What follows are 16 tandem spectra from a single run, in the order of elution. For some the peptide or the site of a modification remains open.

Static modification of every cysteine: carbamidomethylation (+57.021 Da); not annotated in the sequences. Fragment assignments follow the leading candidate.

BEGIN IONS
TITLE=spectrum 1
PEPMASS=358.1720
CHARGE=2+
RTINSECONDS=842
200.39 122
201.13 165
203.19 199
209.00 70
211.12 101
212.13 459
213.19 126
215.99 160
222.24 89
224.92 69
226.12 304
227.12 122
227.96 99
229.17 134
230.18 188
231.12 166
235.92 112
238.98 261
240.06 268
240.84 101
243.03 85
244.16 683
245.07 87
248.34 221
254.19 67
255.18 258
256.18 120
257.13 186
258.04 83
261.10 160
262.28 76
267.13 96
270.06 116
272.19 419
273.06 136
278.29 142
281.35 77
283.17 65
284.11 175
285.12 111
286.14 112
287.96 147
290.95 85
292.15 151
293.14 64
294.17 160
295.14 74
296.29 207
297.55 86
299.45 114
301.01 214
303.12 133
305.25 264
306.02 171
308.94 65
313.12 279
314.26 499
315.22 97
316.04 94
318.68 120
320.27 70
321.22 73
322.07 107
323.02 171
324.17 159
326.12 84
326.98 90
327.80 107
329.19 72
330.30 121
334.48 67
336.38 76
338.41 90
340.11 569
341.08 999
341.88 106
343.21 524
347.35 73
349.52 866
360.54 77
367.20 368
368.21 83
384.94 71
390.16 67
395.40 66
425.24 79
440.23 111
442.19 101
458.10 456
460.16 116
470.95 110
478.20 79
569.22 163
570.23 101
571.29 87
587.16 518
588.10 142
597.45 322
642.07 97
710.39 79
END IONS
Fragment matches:
- parent-H2O^2+, 349.52
- y3, 343.21
- y5, 587.16
- y4, 458.10
- y2, 272.19
- b3-H2O, 240.06
- y5 M+1, 588.10
- y2-H2O, 254.19
Match: GAEDAPR (probable)
Mods: none
Elemental formula: C28H46N10O12
Calculated monoisotopic mass: 714.3297 Da
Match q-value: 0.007

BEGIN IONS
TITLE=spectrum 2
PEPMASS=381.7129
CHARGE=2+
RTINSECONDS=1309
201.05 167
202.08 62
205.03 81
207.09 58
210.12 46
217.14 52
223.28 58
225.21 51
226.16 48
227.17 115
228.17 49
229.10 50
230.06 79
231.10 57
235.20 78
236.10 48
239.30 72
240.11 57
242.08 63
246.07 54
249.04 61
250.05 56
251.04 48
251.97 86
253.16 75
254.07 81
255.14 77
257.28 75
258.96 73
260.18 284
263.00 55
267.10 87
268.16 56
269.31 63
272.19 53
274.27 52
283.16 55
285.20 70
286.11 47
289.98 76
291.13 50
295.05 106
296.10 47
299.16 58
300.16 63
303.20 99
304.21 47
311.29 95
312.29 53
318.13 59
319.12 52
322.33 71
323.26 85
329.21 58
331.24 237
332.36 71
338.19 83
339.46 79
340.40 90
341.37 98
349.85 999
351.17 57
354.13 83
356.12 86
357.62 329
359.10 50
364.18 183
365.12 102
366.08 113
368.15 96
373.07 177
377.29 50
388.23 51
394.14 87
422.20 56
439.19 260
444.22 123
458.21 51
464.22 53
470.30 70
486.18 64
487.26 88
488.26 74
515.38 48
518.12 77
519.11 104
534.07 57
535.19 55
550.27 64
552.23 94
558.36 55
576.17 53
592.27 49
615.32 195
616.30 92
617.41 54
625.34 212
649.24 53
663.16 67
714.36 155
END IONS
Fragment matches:
- y2, 260.18
- y3, 331.24
- y6, 615.32
- y4, 444.22
- b2, 205.03
- b5-NH3, 486.18
- y5, 558.36
Match: M[Oxidation]GNLAIK (probable)
Mods: oxidation on M1
Elemental formula: C32H59N9O10S
Calculated monoisotopic mass: 761.4106 Da
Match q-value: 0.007

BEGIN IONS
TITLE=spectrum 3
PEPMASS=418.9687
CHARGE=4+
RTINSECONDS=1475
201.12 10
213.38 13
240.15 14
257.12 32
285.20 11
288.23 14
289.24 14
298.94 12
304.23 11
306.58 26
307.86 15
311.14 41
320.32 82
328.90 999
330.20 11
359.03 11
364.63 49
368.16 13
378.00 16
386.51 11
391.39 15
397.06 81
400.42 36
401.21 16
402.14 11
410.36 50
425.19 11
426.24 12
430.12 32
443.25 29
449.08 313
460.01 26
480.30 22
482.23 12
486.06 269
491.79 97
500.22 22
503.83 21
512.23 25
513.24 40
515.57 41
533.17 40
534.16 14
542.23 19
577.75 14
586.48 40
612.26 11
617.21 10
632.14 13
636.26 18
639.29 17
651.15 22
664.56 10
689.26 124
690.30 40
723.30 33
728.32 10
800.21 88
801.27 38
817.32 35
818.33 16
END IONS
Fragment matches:
- y5^2+ or b3, 328.90
- y11^3+, 449.08
- y12-NH3^3+ or y12-H2O^3+, 486.06
- y12^3+, 491.79
- y9^3+, 397.06
- b3-H2O, 311.14
Match: EAQGVNRFDPVRER (favoured)

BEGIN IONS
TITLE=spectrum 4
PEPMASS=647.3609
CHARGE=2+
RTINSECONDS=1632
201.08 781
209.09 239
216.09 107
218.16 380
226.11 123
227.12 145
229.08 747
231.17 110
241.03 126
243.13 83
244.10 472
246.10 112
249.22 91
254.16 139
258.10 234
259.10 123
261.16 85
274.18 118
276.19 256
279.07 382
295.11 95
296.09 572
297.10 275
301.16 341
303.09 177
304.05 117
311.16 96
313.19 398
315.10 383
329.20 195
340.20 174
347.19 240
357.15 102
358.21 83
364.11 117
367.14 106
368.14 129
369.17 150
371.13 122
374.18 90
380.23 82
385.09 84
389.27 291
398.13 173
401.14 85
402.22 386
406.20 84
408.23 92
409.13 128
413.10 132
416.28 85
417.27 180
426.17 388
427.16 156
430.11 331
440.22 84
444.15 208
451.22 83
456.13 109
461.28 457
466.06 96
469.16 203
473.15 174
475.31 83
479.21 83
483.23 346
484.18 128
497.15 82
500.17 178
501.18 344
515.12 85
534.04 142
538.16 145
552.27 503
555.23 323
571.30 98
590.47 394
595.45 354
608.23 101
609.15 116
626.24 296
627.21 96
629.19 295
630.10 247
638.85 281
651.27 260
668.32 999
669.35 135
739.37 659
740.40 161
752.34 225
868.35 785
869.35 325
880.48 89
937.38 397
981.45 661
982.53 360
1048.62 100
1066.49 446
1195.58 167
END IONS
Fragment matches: no ion series assigned
Match: unknown

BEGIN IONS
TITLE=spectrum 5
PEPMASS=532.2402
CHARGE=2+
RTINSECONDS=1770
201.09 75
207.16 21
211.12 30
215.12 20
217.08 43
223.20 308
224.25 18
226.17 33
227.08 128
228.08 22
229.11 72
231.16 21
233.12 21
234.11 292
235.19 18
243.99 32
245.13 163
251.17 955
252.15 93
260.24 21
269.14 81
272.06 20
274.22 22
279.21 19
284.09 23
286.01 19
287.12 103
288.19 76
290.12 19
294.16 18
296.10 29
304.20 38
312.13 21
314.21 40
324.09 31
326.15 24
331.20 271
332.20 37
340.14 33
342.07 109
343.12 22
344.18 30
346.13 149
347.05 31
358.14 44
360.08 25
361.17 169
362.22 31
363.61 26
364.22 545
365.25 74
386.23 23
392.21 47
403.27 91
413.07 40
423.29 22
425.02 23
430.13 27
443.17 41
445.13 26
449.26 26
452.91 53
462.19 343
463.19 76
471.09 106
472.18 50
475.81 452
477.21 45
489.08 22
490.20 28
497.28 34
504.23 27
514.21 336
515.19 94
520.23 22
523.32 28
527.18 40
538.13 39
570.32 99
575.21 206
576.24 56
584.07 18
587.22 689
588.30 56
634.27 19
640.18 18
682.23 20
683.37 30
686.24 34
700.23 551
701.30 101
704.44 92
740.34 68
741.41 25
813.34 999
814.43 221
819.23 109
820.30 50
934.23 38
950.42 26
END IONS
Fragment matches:
- y4, 462.19
- y3, 331.20
- y5, 575.21
- b2, 245.13
- b2-H2O, 227.08
- b3-H2O, 342.07
- y7, 819.23
- b4-H2O, 471.09
- y6, 704.44
- y4 M+1, 463.19
- y5 M+1, 576.24
- y7 M+1, 820.30
- a2, 217.08
- b3, 360.08
- y2, 274.22
- b4, 489.08
Match: EDDELMGVR (probable)
Mods: none
Elemental formula: C42H70N12O18S
Calculated monoisotopic mass: 1062.4652 Da
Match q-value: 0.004

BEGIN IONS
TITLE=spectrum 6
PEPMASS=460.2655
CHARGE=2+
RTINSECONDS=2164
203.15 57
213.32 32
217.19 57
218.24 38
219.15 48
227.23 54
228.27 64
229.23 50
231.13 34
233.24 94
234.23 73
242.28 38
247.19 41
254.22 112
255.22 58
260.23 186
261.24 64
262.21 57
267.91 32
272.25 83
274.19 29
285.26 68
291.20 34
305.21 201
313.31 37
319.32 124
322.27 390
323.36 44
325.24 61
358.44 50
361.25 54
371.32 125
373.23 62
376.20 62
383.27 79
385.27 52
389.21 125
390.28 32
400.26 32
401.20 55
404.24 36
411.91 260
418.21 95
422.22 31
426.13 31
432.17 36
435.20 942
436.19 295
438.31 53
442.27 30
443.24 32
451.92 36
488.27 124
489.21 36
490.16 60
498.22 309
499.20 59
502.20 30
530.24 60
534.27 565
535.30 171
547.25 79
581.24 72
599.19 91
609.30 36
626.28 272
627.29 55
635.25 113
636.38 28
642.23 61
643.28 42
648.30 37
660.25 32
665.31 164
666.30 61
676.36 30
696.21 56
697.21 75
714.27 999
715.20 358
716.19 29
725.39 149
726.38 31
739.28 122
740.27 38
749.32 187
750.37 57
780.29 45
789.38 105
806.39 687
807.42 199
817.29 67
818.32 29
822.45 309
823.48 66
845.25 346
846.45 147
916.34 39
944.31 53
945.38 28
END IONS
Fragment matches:
- y7, 806.39
- y7 M+1, 807.42
- y6, 749.32
- y2, 260.23
- y3, 389.21
- y4, 488.27
- y5, 635.25
- y7-NH3, 789.38
- y6 M+1, 750.37
- b4, 432.17
- y4 M+1, 489.21
- b6, 660.25
- y3 M+1, 390.28
- y5 M+1, 636.38
Match: IGNFVEIK (probable)
Mods: none
Elemental formula: C43H70N10O12
Calculated monoisotopic mass: 918.5175 Da
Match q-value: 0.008

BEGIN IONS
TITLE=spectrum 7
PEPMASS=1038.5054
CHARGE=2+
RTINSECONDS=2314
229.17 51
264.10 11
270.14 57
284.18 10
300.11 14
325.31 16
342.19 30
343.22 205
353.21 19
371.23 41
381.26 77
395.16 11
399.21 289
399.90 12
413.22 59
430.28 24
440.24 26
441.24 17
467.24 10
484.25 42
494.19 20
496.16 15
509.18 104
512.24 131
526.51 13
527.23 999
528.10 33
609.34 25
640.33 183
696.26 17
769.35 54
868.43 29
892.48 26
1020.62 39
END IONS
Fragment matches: no ion series assigned
Match: unassigned

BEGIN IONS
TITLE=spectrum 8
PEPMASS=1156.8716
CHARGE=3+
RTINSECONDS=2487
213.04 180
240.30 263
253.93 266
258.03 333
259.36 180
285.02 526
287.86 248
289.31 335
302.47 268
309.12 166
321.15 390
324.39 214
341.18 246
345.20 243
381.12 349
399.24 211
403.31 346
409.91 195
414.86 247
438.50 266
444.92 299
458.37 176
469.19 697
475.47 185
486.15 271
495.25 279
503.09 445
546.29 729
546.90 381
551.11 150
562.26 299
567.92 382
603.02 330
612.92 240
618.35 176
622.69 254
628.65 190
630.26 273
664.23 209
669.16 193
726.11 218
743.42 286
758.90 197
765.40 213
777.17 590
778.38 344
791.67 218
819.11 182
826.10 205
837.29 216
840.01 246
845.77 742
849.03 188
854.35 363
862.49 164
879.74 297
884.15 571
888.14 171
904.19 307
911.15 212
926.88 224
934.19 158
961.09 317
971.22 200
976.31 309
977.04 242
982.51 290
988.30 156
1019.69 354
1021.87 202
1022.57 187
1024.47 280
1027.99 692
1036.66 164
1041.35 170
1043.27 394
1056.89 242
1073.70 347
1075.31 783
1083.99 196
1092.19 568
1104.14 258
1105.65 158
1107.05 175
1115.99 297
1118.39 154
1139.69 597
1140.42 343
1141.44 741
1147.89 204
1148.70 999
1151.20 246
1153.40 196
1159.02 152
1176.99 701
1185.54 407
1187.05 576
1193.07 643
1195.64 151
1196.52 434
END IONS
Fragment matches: no ion series assigned
Match: no peptide assigned

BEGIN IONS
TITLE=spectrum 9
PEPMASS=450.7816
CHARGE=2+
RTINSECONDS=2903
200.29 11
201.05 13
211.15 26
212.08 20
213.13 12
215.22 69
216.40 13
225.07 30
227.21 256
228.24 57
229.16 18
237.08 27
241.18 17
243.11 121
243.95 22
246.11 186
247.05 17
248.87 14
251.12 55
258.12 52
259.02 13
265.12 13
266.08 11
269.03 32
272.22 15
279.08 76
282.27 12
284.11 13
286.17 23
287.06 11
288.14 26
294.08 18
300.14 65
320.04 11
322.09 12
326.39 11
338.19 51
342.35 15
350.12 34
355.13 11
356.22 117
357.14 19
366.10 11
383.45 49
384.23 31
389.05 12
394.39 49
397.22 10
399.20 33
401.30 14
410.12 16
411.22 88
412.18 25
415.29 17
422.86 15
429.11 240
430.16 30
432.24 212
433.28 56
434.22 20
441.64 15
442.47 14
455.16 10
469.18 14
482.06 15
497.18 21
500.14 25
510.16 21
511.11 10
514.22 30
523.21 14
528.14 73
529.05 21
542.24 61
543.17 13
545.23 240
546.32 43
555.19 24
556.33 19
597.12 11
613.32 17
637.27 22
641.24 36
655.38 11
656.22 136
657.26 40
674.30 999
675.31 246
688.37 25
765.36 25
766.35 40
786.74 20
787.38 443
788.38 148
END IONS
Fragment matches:
- y5, 674.30
- y6, 787.38
- b2, 227.21
- y5 M+1, 675.31
- y4, 545.23
- y3, 432.24
- y2, 246.11
- y6 M+1, 788.38
- y5-H2O, 656.22
- b3, 356.22
- y3 M+1, 433.28
- b3-H2O, 338.19
- y4 M+1, 546.32
- b5-H2O, 637.27
- b3 M+1, 357.14
Match: LLELWVK (uncertain); or ILELWVK (outside chance)
Mass alone cannot separate the I and L versions.

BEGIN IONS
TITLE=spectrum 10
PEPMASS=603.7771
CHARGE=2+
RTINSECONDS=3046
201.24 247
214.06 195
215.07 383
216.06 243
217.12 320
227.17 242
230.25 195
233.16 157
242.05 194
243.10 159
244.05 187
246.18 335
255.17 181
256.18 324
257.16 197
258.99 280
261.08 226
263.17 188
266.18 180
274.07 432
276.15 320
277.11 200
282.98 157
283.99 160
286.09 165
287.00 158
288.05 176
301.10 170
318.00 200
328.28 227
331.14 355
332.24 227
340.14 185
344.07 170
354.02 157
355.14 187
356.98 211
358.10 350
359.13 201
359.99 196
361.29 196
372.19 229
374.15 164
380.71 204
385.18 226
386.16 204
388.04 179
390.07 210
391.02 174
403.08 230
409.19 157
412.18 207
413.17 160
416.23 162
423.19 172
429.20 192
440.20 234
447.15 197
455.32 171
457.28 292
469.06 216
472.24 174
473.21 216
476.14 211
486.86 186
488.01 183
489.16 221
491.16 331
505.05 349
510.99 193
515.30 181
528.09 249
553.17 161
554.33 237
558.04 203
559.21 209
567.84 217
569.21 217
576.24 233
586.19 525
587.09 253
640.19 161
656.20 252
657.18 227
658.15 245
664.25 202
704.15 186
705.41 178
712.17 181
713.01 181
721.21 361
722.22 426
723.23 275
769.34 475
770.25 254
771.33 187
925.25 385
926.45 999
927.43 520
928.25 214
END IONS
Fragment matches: no ion series assigned
Match: no reliable match

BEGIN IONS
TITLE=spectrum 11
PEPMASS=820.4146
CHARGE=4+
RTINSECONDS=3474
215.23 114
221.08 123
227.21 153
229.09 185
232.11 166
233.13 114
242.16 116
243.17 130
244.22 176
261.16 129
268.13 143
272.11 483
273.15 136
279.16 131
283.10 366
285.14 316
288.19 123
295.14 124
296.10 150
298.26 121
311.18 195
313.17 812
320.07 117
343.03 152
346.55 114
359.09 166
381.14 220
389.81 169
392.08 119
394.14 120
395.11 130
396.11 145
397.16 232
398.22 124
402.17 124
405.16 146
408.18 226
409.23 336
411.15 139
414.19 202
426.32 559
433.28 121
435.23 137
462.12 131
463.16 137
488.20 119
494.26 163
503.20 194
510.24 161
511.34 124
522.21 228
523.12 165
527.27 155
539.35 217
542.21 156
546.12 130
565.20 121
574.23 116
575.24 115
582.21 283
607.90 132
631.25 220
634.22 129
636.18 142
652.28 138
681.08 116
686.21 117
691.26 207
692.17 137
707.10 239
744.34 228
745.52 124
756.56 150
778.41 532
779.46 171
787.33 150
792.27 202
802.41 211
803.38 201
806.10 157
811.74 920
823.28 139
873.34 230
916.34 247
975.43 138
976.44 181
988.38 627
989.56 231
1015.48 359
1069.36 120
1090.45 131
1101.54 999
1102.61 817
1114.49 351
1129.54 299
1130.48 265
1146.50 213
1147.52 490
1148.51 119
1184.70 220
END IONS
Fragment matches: no ion series assigned
Match: not identified

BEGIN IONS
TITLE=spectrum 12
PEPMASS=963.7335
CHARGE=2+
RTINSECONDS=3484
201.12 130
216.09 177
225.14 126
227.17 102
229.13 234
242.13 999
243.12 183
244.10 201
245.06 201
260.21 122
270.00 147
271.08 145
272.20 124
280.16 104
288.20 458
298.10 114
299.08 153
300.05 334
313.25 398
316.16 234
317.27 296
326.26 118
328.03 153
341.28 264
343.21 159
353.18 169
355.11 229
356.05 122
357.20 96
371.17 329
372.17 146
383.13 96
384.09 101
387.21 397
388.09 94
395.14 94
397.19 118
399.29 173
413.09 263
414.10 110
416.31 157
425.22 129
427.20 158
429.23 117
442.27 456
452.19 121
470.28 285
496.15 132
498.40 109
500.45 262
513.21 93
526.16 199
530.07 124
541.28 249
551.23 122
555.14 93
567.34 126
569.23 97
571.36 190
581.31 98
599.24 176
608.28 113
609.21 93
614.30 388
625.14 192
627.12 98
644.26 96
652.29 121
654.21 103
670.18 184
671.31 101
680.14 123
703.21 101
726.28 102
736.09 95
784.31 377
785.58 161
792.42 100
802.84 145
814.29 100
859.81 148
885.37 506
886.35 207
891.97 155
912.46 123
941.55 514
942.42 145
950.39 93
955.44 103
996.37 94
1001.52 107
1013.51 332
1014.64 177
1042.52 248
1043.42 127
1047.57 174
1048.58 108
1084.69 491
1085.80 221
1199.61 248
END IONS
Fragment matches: no ion series assigned
Match: no reliable match

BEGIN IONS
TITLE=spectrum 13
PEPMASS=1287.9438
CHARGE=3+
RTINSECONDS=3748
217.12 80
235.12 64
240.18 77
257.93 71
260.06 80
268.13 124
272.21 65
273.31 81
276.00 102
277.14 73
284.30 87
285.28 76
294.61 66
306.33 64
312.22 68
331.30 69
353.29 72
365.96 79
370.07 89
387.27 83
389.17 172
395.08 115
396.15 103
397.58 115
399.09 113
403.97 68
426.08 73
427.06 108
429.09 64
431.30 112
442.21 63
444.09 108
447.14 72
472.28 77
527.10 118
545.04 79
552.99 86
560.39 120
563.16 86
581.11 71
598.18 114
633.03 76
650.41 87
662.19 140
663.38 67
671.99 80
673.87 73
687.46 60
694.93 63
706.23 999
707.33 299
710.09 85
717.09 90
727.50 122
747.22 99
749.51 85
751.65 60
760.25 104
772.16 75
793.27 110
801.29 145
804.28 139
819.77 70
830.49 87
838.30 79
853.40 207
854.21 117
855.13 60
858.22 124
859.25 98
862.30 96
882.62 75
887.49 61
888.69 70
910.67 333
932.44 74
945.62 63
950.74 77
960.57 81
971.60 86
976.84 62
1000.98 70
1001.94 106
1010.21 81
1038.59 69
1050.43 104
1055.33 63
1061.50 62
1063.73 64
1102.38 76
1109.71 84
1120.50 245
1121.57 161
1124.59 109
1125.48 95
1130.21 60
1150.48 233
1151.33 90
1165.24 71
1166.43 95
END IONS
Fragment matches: no ion series assigned
Match: no reliable match

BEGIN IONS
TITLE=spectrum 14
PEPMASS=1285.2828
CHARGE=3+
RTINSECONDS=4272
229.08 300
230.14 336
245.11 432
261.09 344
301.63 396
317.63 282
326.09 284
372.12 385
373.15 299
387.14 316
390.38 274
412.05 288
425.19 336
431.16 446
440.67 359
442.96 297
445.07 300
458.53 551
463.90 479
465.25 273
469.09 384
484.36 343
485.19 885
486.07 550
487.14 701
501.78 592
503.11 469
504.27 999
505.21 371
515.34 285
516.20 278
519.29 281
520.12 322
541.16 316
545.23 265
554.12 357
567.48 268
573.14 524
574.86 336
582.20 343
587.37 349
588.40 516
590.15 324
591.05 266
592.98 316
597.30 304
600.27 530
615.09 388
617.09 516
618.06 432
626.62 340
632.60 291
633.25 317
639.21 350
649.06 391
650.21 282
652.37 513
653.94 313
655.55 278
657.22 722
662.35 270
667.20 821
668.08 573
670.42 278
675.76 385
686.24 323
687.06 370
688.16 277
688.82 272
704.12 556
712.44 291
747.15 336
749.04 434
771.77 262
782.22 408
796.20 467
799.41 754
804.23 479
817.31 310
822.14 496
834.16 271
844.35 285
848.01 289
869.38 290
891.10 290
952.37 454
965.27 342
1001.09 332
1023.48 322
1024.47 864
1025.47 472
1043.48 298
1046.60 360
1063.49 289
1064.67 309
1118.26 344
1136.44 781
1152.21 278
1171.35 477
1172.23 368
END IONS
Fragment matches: no ion series assigned
Match: not identified

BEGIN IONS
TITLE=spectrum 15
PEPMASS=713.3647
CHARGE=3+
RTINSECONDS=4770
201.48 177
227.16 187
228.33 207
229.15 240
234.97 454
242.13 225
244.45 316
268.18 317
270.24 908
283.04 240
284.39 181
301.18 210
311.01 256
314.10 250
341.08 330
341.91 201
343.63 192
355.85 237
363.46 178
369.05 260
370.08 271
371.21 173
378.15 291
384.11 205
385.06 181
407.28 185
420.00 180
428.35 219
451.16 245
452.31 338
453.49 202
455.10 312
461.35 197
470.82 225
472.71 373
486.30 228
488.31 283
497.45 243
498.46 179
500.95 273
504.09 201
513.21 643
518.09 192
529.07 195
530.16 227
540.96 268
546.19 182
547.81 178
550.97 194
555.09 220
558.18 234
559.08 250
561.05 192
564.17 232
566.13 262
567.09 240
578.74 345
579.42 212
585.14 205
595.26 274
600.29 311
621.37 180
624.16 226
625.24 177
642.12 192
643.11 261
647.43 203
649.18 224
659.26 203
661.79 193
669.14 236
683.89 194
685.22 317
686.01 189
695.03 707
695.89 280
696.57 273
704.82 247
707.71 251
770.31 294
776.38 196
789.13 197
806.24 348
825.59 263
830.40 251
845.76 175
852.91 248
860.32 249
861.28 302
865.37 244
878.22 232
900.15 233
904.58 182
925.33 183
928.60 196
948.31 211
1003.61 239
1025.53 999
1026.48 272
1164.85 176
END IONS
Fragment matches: no ion series assigned
Match: no peptide assigned

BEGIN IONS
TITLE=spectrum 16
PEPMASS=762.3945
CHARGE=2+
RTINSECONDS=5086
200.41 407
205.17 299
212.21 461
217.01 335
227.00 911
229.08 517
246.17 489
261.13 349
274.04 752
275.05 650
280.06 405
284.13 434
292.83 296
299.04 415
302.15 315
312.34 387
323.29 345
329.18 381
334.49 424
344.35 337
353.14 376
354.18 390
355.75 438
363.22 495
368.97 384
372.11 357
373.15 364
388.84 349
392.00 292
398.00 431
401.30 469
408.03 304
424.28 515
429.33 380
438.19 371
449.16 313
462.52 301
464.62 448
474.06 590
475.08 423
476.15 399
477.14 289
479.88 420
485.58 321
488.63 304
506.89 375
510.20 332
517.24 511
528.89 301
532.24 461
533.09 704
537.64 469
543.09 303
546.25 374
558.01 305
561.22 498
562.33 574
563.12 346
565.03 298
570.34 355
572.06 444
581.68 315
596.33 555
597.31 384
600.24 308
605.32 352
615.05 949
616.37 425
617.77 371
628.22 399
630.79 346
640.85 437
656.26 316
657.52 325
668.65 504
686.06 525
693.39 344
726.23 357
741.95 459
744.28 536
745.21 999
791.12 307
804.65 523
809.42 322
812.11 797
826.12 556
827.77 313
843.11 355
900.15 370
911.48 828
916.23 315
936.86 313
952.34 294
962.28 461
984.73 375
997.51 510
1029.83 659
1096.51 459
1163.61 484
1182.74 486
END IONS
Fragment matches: no ion series assigned
Match: unassigned

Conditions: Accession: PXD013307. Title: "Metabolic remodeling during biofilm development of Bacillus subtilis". The sample was taken from Bacillus subtilis subsp. subtilis NCIB 3610 = ATCC 6051 = DSM 10. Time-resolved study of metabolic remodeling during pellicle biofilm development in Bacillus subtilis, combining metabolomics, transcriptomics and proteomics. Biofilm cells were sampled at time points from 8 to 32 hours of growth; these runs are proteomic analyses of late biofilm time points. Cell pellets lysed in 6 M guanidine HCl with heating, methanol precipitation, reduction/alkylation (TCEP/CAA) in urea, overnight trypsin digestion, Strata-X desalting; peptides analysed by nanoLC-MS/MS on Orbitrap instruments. Recorded for this sample: strain: NCIB 3610; material: pellicle biofilm cells; time: 32 h. Cleaved with trypsin. Fragmentation | HCD. The fragment scans are low resolution (about ±0.5 m/z).